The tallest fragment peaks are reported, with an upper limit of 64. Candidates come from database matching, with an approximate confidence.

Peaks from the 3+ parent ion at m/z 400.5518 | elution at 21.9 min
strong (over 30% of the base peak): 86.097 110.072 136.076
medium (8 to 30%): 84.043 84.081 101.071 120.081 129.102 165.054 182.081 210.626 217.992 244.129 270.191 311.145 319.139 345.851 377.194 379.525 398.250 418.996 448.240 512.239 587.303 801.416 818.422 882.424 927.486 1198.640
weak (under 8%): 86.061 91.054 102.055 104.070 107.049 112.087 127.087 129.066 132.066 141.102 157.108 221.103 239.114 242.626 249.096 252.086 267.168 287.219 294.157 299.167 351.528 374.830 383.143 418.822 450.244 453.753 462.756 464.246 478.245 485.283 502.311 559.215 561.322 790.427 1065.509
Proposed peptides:
1. RLQSQHRQF, confident
PTMs: none
Molecular formula: C51H82N20O14
Theoretical neutral mass: 1198.6319 Da
Intensity explained: 35%
Cleavages seen: 6 of 8
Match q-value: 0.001
Source protein: Mitotic checkpoint serine/threonine-protein kinase BUB1 beta (BUB1B, O60566)
Organism: Homo sapiens
Order taken from the database: R1-L2, Q8-F9
Ion assignments:
84.043	immonium Q-17
86.097	immonium L/I
101.071	immonium Q
110.072	immonium H
112.087	immonium R-17
120.081	immonium F
127.087	b2-17^2+
270.191	b2
294.157	y4^2+
398.250	b3
450.244	y3
453.753	b7^2+
485.283	b4
587.303	y4

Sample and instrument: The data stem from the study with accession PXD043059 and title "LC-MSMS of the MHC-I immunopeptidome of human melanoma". Organism: Homo sapiens. The sample: extract: MHC class I immunoprecipitated peptides. The peptides were measured without protease digestion. Spectra were acquired on orbitrap.